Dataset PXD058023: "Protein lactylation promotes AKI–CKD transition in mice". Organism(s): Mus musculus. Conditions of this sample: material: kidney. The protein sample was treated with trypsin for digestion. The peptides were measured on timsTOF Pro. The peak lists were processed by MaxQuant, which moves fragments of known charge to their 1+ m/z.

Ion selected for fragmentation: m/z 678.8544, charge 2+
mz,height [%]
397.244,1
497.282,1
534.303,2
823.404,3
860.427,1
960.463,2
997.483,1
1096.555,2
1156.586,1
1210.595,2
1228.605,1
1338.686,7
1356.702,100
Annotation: 497.28: y4, 823.40: y7 +PND, 960.46: y8 +H, 1156.59: y10 +PV, 397.24: b3 +K(+72.02)PV, 534.30: b4 +H, 860.43: b7 +PND, 997.48: b8 +H, 1096.56: b9 +V, 1210.60: b10 +N, 1356.70: p
Top candidate: K(+72.02)PVHPNDHVNK (40%)